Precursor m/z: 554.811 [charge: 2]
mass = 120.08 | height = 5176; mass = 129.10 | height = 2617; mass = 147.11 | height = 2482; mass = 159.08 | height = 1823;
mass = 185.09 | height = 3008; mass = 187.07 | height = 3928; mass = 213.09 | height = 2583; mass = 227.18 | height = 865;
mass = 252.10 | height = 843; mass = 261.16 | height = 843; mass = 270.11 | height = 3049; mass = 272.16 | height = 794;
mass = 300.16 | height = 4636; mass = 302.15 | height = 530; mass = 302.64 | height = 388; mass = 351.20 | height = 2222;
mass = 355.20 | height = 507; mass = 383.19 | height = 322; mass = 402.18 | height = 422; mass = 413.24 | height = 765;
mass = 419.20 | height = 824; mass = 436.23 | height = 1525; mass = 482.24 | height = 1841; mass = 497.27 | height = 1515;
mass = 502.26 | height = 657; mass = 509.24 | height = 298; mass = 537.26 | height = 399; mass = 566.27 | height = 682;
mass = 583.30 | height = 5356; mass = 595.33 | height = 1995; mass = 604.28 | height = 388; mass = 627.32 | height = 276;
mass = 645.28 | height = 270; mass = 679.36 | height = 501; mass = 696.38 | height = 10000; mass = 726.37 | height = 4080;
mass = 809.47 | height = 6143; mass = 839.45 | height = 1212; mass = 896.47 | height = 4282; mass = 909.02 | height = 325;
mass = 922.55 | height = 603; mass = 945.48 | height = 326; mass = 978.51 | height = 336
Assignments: {"120.08": "F immonium", "159.08": "a2", "187.07": "b2", "227.18": "internal LI", "261.16": "internal LF", "272.16": "a3", "300.16": "b3", "413.24": "b4", "419.20": "y3-17", "436.23": "y3", "566.27": "y4-17", "583.30": "y4", "679.36": "y5-17", "696.38": "y5", "809.47": "y6", "922.55": "y7"}
Candidates:
1) DALILFFNR (very high, 99%)
Backbone bonds with an ion: 5 of 8
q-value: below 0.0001
Source protein: SWI/SNF-related matrix-associated actin-dependent regulator of chromatin subfamily A-like protein 1 (SMARCAL1, Q9NZC9)
Position in protein: 696-704
Organism: Homo sapiens
Observed mass: 1107.607 Da
Order taken from the database: D1-A2, F7-R9

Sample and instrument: Organism of origin: Homo sapiens. Sample details: strain: MDA-MB-231; material: cell lysate; extract: RNA pull-down with biotinylated antisense probe, on-bead tryptic digest. Proteolytic enzyme: trypsin. Instrument used: Orbitrap Exploris 480. Fragmentation used: HCD.